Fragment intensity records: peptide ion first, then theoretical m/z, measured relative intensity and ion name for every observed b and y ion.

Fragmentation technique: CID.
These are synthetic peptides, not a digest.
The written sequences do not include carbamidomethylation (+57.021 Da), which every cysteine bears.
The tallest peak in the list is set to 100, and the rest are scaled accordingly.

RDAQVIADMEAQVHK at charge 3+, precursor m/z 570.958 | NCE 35
peak 236.119 / 2.0 b4²⁺
peak 256.153 / 6.0 y4²⁺
peak 272.135 / 6.0 b2
peak 284.172 / 36.0 y2
peak 285.653 / 10.0 b5²⁺
peak 291.672 / 8.0 y5²⁺
peak 342.195 / 28.0 b6²⁺
peak 343.172 / 8.0 b3
peak 356.193 / 6.0 y6²⁺
peak 377.714 / 14.0 b7²⁺
peak 383.240 / 20.0 y3
peak 421.713 / 26.0 y7²⁺
peak 435.227 / 14.0 b8²⁺
peak 471.231 / 56.0 b4
peak 479.227 / 34.0 y8²⁺
peak 500.748 / 10.0 b9²⁺
peak 511.299 / 24.0 y4
peak 514.745 / 66.0 y9²⁺
peak 565.269 / 56.0 b10²⁺
peak 582.336 / 54.0 y5
peak 600.788 / 8.0 b11²⁺
peak 620.821 / 8.0 y11²⁺
peak 664.817 / 8.0 b12²⁺
peak 683.383 / 68.0 b6
peak 684.851 / 30.0 y12²⁺
peak 711.378 / 76.0 y6
peak 714.351 / 16.0 b13²⁺
peak 720.369 / 8.0 y13²⁺
peak 754.421 / 30.0 b7
peak 777.883 / 6.0 y14²⁺
peak 782.880 / 100.0 b14²⁺
peak 842.419 / 30.0 y7
peak 869.448 / 62.0 b8
peak 957.446 / 52.0 y8
peak 1000.488 / 12.0 b9
peak 1028.483 / 54.0 y9
peak 1129.531 / 4.0 b10
peak 1141.567 / 4.0 y10
peak 1200.568 / 4.0 b11
peak 1427.695 / 6.0 b13

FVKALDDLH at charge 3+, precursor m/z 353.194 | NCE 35
peak 156.077 / 11.0 y1
peak 247.144 / 21.0 b2
peak 250.111 / 7.0 y4²⁺
peak 269.161 / 27.0 y2
peak 280.184 / 10.0 b5²⁺
peak 306.653 / 11.0 y5²⁺
peak 337.697 / 27.0 b6²⁺
peak 342.172 / 1.0 y6²⁺
peak 375.239 / 1.0 b3
peak 384.188 / 21.0 y3
peak 395.211 / 15.0 b7²⁺
peak 406.219 / 100.0 y7²⁺
peak 446.276 / 8.0 b4
peak 455.753 / 68.0 y8²⁺
peak 499.215 / 39.0 y4
peak 559.360 / 4.0 b5
peak 612.299 / 2.0 y5
peak 683.336 / 9.0 y6

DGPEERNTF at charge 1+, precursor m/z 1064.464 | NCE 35
peak 537.278 / 2.0 y4
peak 666.321 / 8.0 y5
peak 899.385 / 1.0 b8
peak 949.437 / 100.0 y8

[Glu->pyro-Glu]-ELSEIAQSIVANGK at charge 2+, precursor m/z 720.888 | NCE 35
peak 204.134 / 2.0 y2
peak 225.123 / 2.0 b2
peak 312.155 / 10.0 b3
peak 318.177 / 25.0 y3
peak 344.703 / 6.0 y7²⁺
peak 389.214 / 49.0 y4
peak 441.198 / 36.0 b4
peak 444.251 / 8.0 y9²⁺
peak 488.283 / 73.0 y5
peak 500.793 / 10.0 y10²⁺
peak 554.282 / 71.0 b5
peak 565.314 / 11.0 y11²⁺
peak 601.367 / 92.0 y6
peak 608.830 / 51.0 y12²⁺
peak 625.319 / 79.0 b6
peak 665.372 / 41.0 y13²⁺
peak 688.399 / 84.0 y7
peak 753.378 / 33.0 b7
peak 816.457 / 49.0 y8
peak 840.410 / 30.0 b8
peak 887.495 / 100.0 y9
peak 953.494 / 18.0 b9
peak 1000.579 / 23.0 y10
peak 1052.562 / 64.0 b10
peak 1123.599 / 30.0 b11
peak 1129.621 / 3.0 y11
peak 1216.653 / 3.0 y12
peak 1237.642 / 12.0 b12
peak 1294.664 / 11.0 b13

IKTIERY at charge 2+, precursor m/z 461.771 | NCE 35
peak 242.186 / 25.0 b2
peak 338.182 / 4.0 y2
peak 343.234 / 4.0 b3
peak 371.235 / 8.0 b6²⁺
peak 405.229 / 24.0 y6²⁺
peak 467.225 / 4.0 y3
peak 580.309 / 17.0 y4
peak 585.361 / 1.0 b5
peak 681.357 / 100.0 y5
peak 741.462 / 1.0 b6
peak 809.452 / 2.0 y6

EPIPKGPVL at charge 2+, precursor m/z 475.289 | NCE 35
peak 231.170 / 1.1 y2
peak 305.700 / 10.9 y6²⁺
peak 328.223 / 1.1 y3
peak 340.187 / 1.1 b3
peak 362.242 / 7.6 y7²⁺
peak 385.245 / 7.6 y4
peak 409.742 / 3.3 b8²⁺
peak 513.340 / 4.3 y5
peak 610.392 / 100.0 y6
peak 723.476 / 1.1 y7

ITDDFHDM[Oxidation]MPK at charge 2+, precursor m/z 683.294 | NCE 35
peak 215.139 / 4.6 b2
peak 244.166 / 21.5 y2
peak 330.166 / 4.6 b3
peak 375.206 / 9.2 y3
peak 387.667 / 6.2 y6²⁺
peak 445.193 / 13.8 b4
peak 461.202 / 15.4 y7²⁺
peak 496.195 / 3.1 b8²⁺
peak 518.715 / 30.8 y8²⁺
peak 522.241 / 55.4 y4
peak 561.715 / 3.1 b9²⁺
peak 576.228 / 78.5 y9²⁺
peak 592.261 / 12.3 b5
peak 610.242 / 10.8 b10²⁺
peak 626.752 / 100.0 y10²⁺
peak 637.268 / 44.6 y5
peak 729.320 / 23.1 b6
peak 774.327 / 47.7 y6
peak 844.347 / 49.2 b7
peak 921.396 / 24.6 y7
peak 991.383 / 9.2 b8
peak 1036.423 / 15.4 y8
peak 1122.423 / 35.4 b9
peak 1151.450 / 23.1 y9
peak 1219.476 / 3.1 b10
peak 1252.497 / 4.6 y10

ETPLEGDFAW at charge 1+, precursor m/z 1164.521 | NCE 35
peak 423.203 / 5.0 y3
peak 570.277 / 4.0 b5
peak 595.251 / 2.0 y5
peak 724.294 / 31.0 y6
peak 742.325 / 10.0 b7
peak 837.378 / 1.0 y7
peak 889.394 / 43.0 b8
peak 934.430 / 99.0 y8
peak 960.431 / 100.0 b9

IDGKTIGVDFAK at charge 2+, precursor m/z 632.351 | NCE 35
peak 218.150 / 2.0 y2
peak 229.118 / 2.0 b2
peak 365.218 / 18.0 y3
peak 414.235 / 6.0 b4
peak 450.245 / 1.0 b9²⁺
peak 480.245 / 11.0 y4
peak 489.785 / 5.0 y9²⁺
peak 515.282 / 10.0 b5
peak 518.295 / 100.0 y10²⁺
peak 523.779 / 1.0 b10²⁺
peak 559.298 / 1.0 b11²⁺
peak 575.809 / 16.0 y11²⁺
peak 579.314 / 4.0 y5
peak 636.335 / 4.0 y6
peak 685.388 / 2.0 b7
peak 749.419 / 22.0 y7
peak 784.456 / 5.0 b8
peak 850.467 / 49.0 y8
peak 899.483 / 15.0 b9
peak 978.562 / 1.0 y9
peak 1035.583 / 5.0 y10
peak 1046.552 / 2.0 b10
peak 1117.589 / 8.0 b11
peak 1150.610 / 1.0 y11

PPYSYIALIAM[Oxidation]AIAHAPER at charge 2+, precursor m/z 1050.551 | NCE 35
peak 358.176 / 2.0 b3
peak 401.214 / 4.0 y3
peak 445.208 / 2.0 b4
peak 472.251 / 5.0 y4
peak 608.271 / 3.0 b5
peak 609.310 / 6.0 y5
peak 680.347 / 8.0 y6
peak 721.356 / 5.0 b6
peak 792.393 / 5.0 b7
peak 793.432 / 3.0 y7
peak 828.451 / 1.0 y15²⁺
peak 850.447 / 2.0 b16²⁺
peak 864.469 / 5.0 y8
peak 871.967 / 2.0 y16²⁺
peak 905.477 / 8.0 b8
peak 1002.025 / 4.0 y18²⁺
peak 1011.504 / 5.0 y9
peak 1018.561 / 100.0 b9
peak 1082.541 / 8.0 y10
peak 1089.598 / 3.0 b10
peak 1195.625 / 5.0 y11
peak 1236.633 / 1.0 b11
peak 1307.670 / 3.0 b12
peak 1308.709 / 3.0 y12
peak 1379.746 / 6.0 y13
peak 1420.755 / 3.0 b13
peak 1491.792 / 2.0 b14
peak 1492.830 / 4.0 y14
peak 1628.850 / 5.0 b15
peak 1699.888 / 6.0 b16
peak 1925.983 / 2.0 b18

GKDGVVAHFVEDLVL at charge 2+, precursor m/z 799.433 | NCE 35
peak 457.241 / 2.0 b5
peak 556.309 / 4.0 b6
peak 627.346 / 5.0 b7
peak 684.351 / 24.0 b13²⁺
peak 733.886 / 100.0 b14²⁺
peak 764.405 / 3.0 b8
peak 911.473 / 5.0 b9
peak 971.520 / 2.0 y8
peak 1010.542 / 5.0 b10
peak 1042.557 / 2.0 y9
peak 1139.584 / 2.0 b11
peak 1141.625 / 1.0 y10
peak 1254.611 / 2.0 b12
peak 1367.695 / 2.0 b13

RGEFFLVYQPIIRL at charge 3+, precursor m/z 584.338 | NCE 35
peak 245.624 / 2.0 b4²⁺
peak 288.203 / 10.0 y2
peak 306.216 / 18.0 y5²⁺
peak 370.245 / 4.0 y6²⁺
peak 375.700 / 4.0 b6²⁺
peak 401.287 / 5.0 y3
peak 425.235 / 29.0 b7²⁺
peak 451.777 / 21.0 y7²⁺
peak 490.241 / 2.0 b4
peak 501.311 / 7.0 y8²⁺
peak 506.766 / 50.0 b8²⁺
peak 514.371 / 6.0 y4
peak 557.853 / 7.0 y9²⁺
peak 570.795 / 46.0 b9²⁺
peak 611.424 / 100.0 y5
peak 619.322 / 3.0 b10²⁺
peak 637.309 / 5.0 b5
peak 675.864 / 5.0 b11²⁺
peak 732.406 / 20.0 b12²⁺
peak 739.482 / 20.0 y6
peak 750.393 / 22.0 b6
peak 769.443 / 1.0 y12²⁺
peak 810.456 / 20.0 b13²⁺
peak 849.462 / 68.0 b7
peak 902.546 / 12.0 y7
peak 1001.614 / 2.0 y8
peak 1012.525 / 5.0 b8
peak 1140.584 / 7.0 b9

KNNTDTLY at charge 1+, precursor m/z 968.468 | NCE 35
peak 357.188 / 2.0 b3
peak 396.213 / 2.0 y3
peak 458.236 / 3.0 b4
peak 511.240 / 3.0 y4
peak 573.263 / 44.0 b5
peak 612.288 / 2.0 y5
peak 674.310 / 14.0 b6
peak 726.330 / 5.0 y6
peak 787.394 / 100.0 b7
peak 840.373 / 3.0 y7

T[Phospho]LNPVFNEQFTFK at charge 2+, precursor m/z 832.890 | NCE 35
peak 294.181 / 11.0 y2
peak 295.105 / 11.0 b2
peak 395.229 / 12.0 y3
peak 409.148 / 17.0 b3
peak 506.201 / 1.0 b4
peak 542.297 / 11.0 y4
peak 580.293 / 3.0 y9²⁺
peak 605.269 / 6.0 b5
peak 628.819 / 51.0 y10²⁺
peak 670.356 / 13.0 y5
peak 685.841 / 39.0 y11²⁺
peak 742.383 / 3.0 y12²⁺
peak 752.338 / 8.0 b6
peak 799.398 / 9.0 y6
peak 866.381 / 1.0 b7
peak 913.441 / 21.0 y7
peak 995.423 / 2.0 b8
peak 1060.510 / 25.0 y8
peak 1123.482 / 2.0 b9
peak 1159.578 / 2.0 y9
peak 1256.631 / 100.0 y10
peak 1270.550 / 1.0 b10
peak 1370.674 / 6.0 y11
peak 1371.598 / 4.0 b11
peak 1518.667 / 2.0 b12